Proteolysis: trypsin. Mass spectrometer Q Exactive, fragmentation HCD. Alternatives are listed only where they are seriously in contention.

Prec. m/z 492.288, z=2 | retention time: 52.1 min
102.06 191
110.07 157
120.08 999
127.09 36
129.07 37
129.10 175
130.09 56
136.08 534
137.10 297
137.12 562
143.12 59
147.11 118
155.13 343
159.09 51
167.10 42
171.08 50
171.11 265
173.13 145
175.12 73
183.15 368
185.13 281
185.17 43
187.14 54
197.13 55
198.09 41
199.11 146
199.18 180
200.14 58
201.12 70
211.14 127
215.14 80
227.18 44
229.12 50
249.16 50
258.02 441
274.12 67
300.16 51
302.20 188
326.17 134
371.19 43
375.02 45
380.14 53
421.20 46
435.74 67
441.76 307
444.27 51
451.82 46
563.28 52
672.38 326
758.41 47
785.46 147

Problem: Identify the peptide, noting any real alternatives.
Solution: TPLDLAAFK[+8.0142]
ID confidence: 0.99
Alternatives: none close

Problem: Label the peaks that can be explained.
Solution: 120.08 -> imm. F | 137.12 -> y1-H2O | 155.13 -> y1 | 171.11 -> a2 | 199.11 -> b2 | 300.16 -> DLA internal | 302.20 -> y2 | 326.17 -> PLD internal | 371.19 -> DLAA internal | 441.76 -> y8++ | 444.27 -> y4 | 672.38 -> y6 | 785.46 -> y7

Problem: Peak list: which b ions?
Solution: b2.

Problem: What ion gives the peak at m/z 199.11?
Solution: m/z 199.11 is identified as b2, representing the first 2 residues (TP), charge 1+.

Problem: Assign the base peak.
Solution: The identity of the m/z 120.08 peak is imm. F: the immonium ion of phenylalanine.

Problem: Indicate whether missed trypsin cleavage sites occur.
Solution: Zero missed sites.